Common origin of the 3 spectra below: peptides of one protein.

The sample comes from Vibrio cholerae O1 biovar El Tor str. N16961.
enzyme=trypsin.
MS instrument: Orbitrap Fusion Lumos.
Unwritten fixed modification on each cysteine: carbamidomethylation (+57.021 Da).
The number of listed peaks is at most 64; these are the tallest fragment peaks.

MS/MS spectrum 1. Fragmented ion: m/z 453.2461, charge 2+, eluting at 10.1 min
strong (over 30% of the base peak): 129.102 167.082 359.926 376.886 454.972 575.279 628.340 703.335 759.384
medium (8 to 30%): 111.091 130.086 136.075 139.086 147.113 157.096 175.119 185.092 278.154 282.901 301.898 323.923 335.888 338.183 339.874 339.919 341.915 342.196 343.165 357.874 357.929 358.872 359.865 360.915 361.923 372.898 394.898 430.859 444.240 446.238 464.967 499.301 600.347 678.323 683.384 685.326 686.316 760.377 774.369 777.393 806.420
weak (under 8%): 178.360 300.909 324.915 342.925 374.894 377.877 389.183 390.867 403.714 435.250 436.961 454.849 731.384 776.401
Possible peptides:
1. VKRDEMK [99%]
Ion assignments: y1-H2O (129.102); y1-NH3 (130.086); y1 (147.113); y2 (278.154); y3-H2O (389.183); y6 2+ (403.714); prec-H2O 2+ (444.240); b4 (499.301); a5 (600.347); b5 (628.340); y5 (678.323); a6 (731.384); b6 (759.384); y6 (806.420)

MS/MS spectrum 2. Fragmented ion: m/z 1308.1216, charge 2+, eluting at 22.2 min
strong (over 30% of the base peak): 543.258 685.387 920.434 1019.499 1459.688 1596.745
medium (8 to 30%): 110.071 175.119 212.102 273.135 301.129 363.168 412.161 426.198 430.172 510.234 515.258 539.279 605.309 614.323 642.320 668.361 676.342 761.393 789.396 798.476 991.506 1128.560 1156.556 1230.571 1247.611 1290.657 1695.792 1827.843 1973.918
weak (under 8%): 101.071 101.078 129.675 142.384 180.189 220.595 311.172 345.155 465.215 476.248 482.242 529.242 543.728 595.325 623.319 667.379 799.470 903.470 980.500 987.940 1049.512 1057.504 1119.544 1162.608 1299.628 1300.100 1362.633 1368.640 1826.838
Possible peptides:
1. HYEIVFMVHPDQSEQVAGMIER [99%]
Ion assignments: immonium Q (101.071); immonium H (110.071); y1 (175.119); a2 (273.135); b2 (301.129); b3-H2O (412.161); b3 (430.172); a4 (515.258); b4 (543.258); y5 (605.309); b5 (642.320); y6 (676.342); a6 (761.393); b6 (789.396); y8 (903.470); b7 (920.434); a8 (991.506); b8 (1019.499); y10 (1119.544); a9 (1128.560); b9 (1156.556); y11-NH3 (1230.571); y11 (1247.611); y12 (1362.633); b11 (1368.640); y13 (1459.688); y14 (1596.745); y15 (1695.792); y16 (1826.838); y16 M+1 (1827.843); y17 (1973.918)

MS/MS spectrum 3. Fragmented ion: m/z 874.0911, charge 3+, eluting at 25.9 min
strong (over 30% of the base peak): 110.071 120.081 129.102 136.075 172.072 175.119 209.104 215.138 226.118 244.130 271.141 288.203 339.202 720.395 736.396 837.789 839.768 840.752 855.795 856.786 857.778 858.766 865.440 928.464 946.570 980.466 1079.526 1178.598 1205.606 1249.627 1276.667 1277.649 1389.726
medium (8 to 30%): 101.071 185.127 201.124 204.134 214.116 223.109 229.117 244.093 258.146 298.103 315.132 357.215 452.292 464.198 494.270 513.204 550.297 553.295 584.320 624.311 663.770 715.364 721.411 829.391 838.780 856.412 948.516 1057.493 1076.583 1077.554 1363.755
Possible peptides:
1. AHYVLMNVEADQAVVDELETAFR [99%]
Ion assignments: immonium Q (101.071); immonium H (110.071); immonium F (120.081); immonium Y (136.075); y1 (175.119); b2 (209.104); y4 (494.270); b5 (584.320); b6 (715.364); y6 (736.396); b7 (829.391); y7 (865.440); b8 (928.464); y8 (980.466); b9 (1057.493); y9 (1079.526); y10 (1178.598); y11 (1249.627)

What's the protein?
Small ribosomal subunit protein bS6 (rpsF, Q9KUZ2).

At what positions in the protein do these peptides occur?
HYEIVFMVHPDQSEQVAGMIER (3-24), AHYVLMNVEADQAVVDELETAFR (57-79), VKRDEMK (110-116).

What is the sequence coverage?
They cover 43% of the protein, 52 of its 122 residues.